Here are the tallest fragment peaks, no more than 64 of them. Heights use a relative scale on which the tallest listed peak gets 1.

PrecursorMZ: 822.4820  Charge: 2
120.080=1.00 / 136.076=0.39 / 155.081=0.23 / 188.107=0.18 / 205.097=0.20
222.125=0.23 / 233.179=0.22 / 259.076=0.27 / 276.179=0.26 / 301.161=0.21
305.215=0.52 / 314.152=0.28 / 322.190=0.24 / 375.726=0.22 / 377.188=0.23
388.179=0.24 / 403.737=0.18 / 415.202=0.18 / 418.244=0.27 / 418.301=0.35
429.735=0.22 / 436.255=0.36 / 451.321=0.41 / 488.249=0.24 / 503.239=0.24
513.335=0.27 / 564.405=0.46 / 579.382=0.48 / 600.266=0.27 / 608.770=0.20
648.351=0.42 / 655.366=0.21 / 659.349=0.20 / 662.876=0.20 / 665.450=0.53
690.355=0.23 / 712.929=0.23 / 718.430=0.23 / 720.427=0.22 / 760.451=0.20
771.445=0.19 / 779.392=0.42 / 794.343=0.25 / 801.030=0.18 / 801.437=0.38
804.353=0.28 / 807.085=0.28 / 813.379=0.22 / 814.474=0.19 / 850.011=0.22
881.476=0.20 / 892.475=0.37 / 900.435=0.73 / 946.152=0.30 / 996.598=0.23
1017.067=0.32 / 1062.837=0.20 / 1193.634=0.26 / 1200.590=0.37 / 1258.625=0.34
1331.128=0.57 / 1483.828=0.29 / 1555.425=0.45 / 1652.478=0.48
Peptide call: [+304.2071]-LDDMISTLK[+304.2071]
P(correct): 99%
Next best: n/a
Modifications: a TMTpro tag on the N-terminus and a TMTpro tag on K9 | Chemical formula: C60[13C]14H128N12[15N]4O22S | Bonds covered: 7 of 8 | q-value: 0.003 | Species: Homo sapiens | Precursor neutral mass: 1642.949 Da | Specificity: one end was not made by the enzyme | Order taken from the database: none
Fragment annotation:
| m/z | ion |
|---|---|
| 305.215 | intact tag |
| 418.301 | b1 |
| 451.321 | y1 |
| 564.405 | y2 |
| 648.351 | b3 |
| 665.450 | y3 |
| 779.392 | b4 |
| 892.475 | b5 |
| 996.598 | y6 |
| 1193.634 | b8 |

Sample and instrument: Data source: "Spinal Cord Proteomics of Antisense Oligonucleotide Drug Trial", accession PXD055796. The biological source of the sample is Homo sapiens. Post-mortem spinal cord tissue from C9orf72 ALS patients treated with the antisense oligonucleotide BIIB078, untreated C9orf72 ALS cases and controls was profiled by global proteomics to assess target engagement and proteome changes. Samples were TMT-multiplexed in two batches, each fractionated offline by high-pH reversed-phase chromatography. Conditions of this sample: run type: fraction series; material: spinal cord tissue; extract: high-pH reversed-phase peptide fraction; fraction: 05. Peptides were produced with trypsin as the protease. Instrument and fragmentation method: Orbitrap Astral, HCD.